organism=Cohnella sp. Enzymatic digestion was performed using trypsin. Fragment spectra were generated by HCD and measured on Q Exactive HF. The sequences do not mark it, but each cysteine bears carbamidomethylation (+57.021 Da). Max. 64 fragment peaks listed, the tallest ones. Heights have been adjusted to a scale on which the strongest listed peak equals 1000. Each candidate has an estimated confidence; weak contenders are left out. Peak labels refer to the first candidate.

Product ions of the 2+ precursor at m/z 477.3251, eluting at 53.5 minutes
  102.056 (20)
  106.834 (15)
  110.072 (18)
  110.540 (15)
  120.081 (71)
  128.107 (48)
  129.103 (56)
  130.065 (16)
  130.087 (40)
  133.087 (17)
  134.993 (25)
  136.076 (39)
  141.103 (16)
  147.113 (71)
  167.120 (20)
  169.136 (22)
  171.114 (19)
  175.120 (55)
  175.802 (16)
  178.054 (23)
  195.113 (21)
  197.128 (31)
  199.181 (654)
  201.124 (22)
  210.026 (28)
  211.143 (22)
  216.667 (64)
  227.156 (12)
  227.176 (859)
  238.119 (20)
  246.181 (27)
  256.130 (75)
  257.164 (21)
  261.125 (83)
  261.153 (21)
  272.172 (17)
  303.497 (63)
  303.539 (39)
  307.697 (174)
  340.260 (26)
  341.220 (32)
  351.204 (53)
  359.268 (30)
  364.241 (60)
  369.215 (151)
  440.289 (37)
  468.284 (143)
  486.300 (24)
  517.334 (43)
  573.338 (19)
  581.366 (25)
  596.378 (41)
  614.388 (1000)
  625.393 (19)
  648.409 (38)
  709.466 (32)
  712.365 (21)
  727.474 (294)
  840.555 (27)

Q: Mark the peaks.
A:
129.10	y1-H2O
130.09	y1-NH3
147.11	y1
199.18	a2
211.14	internal-IP
227.18	b2
238.12	internal-PGT-H2O
246.18	y2
256.13	internal-PGT
307.70	y6^2
340.26	b3
359.27	y3
364.24	y7^2
369.22	internal-IPGT
468.28	internal-PGTLV
517.33	y5
596.38	y6-H2O
614.39	y6
709.47	y7-H2O
727.47	y7
840.56	y8

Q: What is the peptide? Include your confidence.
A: LLIPGTLVK [near certain]

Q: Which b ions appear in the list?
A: b2 and b3.

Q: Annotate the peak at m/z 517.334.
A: You are looking at y5 at m/z 517.334, which corresponds to the last 5 residues (GTLVK), charge 1+.

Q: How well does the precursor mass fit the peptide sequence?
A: Taking 477.3233 as the calculated m/z, the error equals +3.7 ppm.

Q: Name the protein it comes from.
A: Acyl-CoA dehydrogenase family protein (KB449_17065, A0ABT6TK69, Cohnella hashimotonis), residues 413 to 421.